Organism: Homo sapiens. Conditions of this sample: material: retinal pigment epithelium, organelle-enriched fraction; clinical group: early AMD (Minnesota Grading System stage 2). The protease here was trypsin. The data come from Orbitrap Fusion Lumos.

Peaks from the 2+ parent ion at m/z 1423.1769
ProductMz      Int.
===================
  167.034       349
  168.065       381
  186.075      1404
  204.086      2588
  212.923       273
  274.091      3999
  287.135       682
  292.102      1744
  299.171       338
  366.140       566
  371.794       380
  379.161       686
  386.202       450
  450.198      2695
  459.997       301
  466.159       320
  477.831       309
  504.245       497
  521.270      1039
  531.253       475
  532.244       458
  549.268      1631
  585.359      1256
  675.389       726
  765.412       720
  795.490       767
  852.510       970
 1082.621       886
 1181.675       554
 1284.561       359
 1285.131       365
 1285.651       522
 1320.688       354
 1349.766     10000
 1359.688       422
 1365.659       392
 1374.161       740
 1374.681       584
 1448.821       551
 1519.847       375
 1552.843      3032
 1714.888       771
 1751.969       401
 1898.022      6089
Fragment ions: 168.07 (oxonium HexNAc-2H2O), 186.08 (oxonium HexNAc-H2O), 204.09 (oxonium HexNAc), 274.09 (oxonium NeuAc-H2O), 287.14 (internal SQA), 292.10 (oxonium NeuAc), 299.17 (internal QAV), 366.14 (oxonium HexHexNAc), 379.16 (b3), 386.20 (internal SQAV), 450.20 (b4), 521.27 (a5), 531.25 (b5-H2O), 532.24 (b5-NH3), 549.27 (b5), 585.36 (y5), 675.39 (y13^2), 795.49 (y7), 852.51 (y8), 1082.62 (y10), 1181.68 (y11), 1349.77 (y13), 1448.82 (y14), 1519.85 (y15), 1898.02 (Y0)
Hits: {"YSQAVPAVTEGPIPEVLK and O-linked sugar of composition HexNAc1Hex1NeuAc2 (+947.323 Da), position not fixed by the fragments": "90%"}